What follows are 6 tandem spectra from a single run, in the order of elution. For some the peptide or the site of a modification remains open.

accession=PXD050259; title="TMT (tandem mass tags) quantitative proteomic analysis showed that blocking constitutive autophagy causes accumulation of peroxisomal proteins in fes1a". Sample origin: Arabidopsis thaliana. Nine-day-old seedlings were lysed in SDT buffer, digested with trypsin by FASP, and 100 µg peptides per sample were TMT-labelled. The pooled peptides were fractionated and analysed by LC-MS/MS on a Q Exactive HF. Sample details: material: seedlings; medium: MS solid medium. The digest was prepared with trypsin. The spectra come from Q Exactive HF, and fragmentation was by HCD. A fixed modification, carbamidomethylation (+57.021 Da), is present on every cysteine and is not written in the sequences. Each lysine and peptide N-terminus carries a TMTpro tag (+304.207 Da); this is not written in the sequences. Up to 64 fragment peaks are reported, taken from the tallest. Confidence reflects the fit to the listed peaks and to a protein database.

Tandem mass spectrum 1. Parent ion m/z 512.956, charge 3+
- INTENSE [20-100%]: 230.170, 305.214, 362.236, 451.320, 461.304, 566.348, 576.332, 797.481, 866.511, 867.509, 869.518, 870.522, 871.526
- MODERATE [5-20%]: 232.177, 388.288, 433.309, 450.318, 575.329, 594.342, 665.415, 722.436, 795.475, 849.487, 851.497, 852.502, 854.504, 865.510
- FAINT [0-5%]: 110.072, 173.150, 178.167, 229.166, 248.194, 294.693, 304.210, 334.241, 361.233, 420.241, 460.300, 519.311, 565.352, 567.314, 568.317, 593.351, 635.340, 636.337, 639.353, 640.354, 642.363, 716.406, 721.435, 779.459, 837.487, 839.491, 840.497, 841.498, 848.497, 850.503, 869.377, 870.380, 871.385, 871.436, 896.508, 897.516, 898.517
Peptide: not identified

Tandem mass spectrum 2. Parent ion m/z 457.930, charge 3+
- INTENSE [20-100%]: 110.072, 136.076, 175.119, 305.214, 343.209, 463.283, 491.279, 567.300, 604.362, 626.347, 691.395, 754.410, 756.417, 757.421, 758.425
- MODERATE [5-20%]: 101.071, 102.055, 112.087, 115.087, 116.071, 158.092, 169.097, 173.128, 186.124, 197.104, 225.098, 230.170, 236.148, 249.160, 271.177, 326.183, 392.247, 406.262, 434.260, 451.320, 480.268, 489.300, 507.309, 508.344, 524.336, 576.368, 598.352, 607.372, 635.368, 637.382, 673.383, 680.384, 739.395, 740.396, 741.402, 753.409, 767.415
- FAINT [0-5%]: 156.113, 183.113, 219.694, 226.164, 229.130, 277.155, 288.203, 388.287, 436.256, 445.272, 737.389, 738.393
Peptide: EGISISHPAR isolated at M+1 [confident, 99%]
Assignments: 175.119 is y1, 110.072 is Imm-H, 343.209 is y3, 491.279 is b2, 463.283 is a2, 567.300 is y5, 604.362 is b3, 691.395 is b4, 305.214 is cleaved tag, 326.183 is y3-17, 158.092 is y1-17, 406.262 is a1, 434.260 is b1, 767.415 is y7, 225.098 is internal-SH, 673.383 is b4-18, 576.368 is a3, 480.268 is y4, 112.087 is Imm-R-17, 102.055 is Imm-E, 680.384 is y6, 197.104 is internal-SH-28, 169.097 is internal-PA, 229.130 is y2-17

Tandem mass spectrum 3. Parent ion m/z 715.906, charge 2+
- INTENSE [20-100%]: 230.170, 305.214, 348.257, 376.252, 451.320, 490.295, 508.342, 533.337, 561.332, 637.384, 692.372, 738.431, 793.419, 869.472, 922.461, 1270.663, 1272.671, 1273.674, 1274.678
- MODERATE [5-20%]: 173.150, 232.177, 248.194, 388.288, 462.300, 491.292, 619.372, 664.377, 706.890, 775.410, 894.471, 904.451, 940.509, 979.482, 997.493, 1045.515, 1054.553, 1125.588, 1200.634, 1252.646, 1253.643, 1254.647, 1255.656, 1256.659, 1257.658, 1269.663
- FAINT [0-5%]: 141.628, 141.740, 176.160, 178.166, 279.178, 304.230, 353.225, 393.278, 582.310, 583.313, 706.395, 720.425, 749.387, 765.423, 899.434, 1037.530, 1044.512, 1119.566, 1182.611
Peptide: ANAMTEGK isolated at M+1 [confident, 99%]
Assignments: 508.342 is y2, 561.332 is b3, 376.252 is b1, 692.372 is b4, 490.295 is b2, 305.214 is cleaved tag, 738.431 is y4, 637.384 is y3, 451.320 is y1, 922.461 is b6, 348.257 is a1, 793.419 is b5, 869.472 is y5, 533.337 is a3, 1054.553 is y7, 940.509 is y6, 664.377 is a4, 979.482 is b7, 706.890 is parent-17^2, 462.300 is a2, 894.471 is a6, 619.372 is y3-18, 904.451 is b6-18, 775.410 is b5-18, 706.395 is parent-18^2, 765.423 is a5, 1037.530 is y7-17, 720.425 is y4-18

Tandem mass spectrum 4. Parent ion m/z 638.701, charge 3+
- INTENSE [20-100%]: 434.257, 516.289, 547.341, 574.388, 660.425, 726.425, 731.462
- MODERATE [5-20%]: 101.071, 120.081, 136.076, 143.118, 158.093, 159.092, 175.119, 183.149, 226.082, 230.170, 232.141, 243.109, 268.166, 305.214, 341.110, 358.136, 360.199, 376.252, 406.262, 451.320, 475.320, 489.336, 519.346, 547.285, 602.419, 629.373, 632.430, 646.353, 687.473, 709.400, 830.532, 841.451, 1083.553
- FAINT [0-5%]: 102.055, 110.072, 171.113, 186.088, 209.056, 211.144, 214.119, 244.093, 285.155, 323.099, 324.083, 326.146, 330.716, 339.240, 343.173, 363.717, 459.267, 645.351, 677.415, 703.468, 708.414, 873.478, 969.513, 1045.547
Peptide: EIIAVNQDPLGVQGR isolated at M+1 [confident, 99%]
Assignments: 726.425 is y7, 547.341 is b2, 731.462 is b4, 660.425 is b3, 434.257 is b1, 516.289 is y5, 175.119 is y1, 629.373 is y6, 519.346 is a2, 183.149 is internal-PL-28, 830.532 is b5, 360.199 is y3, 841.451 is y8, 101.071 is Imm-Q, 709.400 is y7-17, 305.214 is cleaved tag, 243.109 is internal-NQ, 268.166 is internal-PLG, 158.093 is y1-17, 232.141 is y2, 406.262 is a1, 358.136 is internal-NQD, 632.430 is a3, 1083.553 is y10, 143.118 is internal-AV-28, 211.144 is internal-PL, 459.267 is y4, 102.055 is Imm-E, 171.113 is internal-AV, 214.119 is internal-VN, 343.173 is y3-17, 285.155 is internal-AVN, 363.717 is y7^2, 186.088 is internal-QG, 703.468 is a4, 244.093 is internal-QD, 969.513 is y9

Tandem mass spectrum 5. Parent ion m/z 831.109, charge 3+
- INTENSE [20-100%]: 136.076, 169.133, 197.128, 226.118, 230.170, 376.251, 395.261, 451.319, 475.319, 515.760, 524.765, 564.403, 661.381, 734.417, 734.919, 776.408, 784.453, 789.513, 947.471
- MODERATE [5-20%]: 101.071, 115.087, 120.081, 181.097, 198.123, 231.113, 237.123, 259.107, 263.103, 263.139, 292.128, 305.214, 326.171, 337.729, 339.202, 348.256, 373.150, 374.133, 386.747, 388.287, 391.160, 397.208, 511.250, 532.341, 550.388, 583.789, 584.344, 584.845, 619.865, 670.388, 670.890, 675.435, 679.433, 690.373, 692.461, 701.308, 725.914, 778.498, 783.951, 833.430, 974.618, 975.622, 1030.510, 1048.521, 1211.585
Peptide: AVGEDGNTYQFDVPQIK isolated at M+2 [likely, 80%]; or AVGEDGNTYQ(deam)FDVPQIK isolated at M+1 [unlikely, 20%]
The extra dalton could be deamidation or an isotope peak.
Assignments, assuming the first: 451.319 is y1, 789.513 is y4, 136.076 is Imm-Y, 564.403 is y2, 226.118 is internal-PQ, 475.319 is b2, 376.251 is b1, 197.128 is internal-VP, 169.133 is internal-VP-28, 661.381 is b4, 776.408 is b5, 947.471 is b7, 395.261 is y4^2, 1048.521 is b8, 292.128 is internal-YQ, 305.214 is cleaved tag, 391.160 is internal-QFD, 532.341 is b3, 833.430 is b6, 1030.510 is b8-18, 101.071 is Imm-Q, 120.081 is Imm-F, 692.461 is y3, 198.123 is internal-PQ-28, 675.435 is y3-17, 339.202 is internal-PQI, 386.747 is y4-17^2, 1211.585 is b9, 348.256 is a1, 263.103 is internal-FD

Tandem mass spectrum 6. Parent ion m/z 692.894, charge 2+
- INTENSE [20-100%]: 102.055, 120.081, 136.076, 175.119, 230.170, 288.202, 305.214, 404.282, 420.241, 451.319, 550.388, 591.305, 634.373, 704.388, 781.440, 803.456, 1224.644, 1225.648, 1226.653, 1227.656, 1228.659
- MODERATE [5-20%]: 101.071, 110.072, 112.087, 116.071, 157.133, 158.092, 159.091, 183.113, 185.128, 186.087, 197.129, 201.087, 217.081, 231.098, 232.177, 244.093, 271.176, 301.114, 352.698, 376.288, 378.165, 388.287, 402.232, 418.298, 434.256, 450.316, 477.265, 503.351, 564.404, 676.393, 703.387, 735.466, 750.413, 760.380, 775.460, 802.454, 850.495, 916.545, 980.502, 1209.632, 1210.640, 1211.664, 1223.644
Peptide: VTEFVSELR isolated at M+1 [confident, 99%]
Assignments: 175.119 is y1, 288.202 is y2, 120.081 is Imm-F, 404.282 is b1, 305.214 is cleaved tag, 634.373 is b3, 102.055 is Imm-E, 781.440 is b4, 158.092 is y1-17, 750.413 is y6, 376.288 is a1, 271.176 is y2-17, 980.502 is y8, 378.165 is internal-TEF, 112.087 is Imm-R-17